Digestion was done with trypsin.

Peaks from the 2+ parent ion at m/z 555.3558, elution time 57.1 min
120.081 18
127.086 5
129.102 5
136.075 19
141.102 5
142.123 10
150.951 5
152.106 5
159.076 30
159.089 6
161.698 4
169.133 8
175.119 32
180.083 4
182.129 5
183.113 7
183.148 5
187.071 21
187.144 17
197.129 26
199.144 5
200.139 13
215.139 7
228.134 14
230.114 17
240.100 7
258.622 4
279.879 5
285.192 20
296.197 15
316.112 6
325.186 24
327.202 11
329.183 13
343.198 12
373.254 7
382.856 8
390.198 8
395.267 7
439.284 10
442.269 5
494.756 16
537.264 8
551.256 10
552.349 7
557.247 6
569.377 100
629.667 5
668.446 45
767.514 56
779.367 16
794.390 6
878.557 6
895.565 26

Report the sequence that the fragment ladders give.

The precursor, m/z 555.3558 with charge state 2+, has neutral mass 1108.697 Da.

y ladder as read from the C-terminus, with water plus a proton (19.018) as the base:
y1 175.119: +156.101 = R
y3 373.254: +198.135 = tentatively V + V
y5 569.377: +196.123 = possibly P + V
y6 668.446: +99.069 = V
y7 767.514: +99.068 = V
y8 895.565: +128.051 = Q
Between the last y ion and the whole peptide (MH+): 214.14 = possibly L/I + T

Beginning at a proton (1.007), read the b ions from the N-terminus:
b2 215.139: +214.132 = possibly L/I + T
b3 343.198: +128.059 = Q
b4 442.269: +99.071 = V

Together the steps give [gap 214.132]QVV[gap 196.123][gap 198.135]R, with each open stretch written as its mass.

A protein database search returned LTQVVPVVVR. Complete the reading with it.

214.132 Da is LT, whose residues add up to 214.132.
196.123 Da is PV, whose residues add up to 196.121.
198.135 Da is VV, whose residues add up to 198.137.
The peptide's calculated mass is 1108.697 Da.

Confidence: confident, 99%
Ions assigned:
175.119 → y1
187.144 → a2
197.129 → b2-H2O
199.144 → VV internal
200.139 → QV-CO internal
215.139 → b2
228.134 → QV internal
230.114 → TQ internal
285.192 → y5^2
296.197 → VVP internal
325.186 → b3-H2O
327.202 → QVV internal
329.183 → TQV internal
343.198 → b3
373.254 → y3
395.267 → VVPV internal
442.269 → b4
552.349 → y5-NH3
569.377 → y5
668.446 → y6
767.514 → y7
895.565 → y8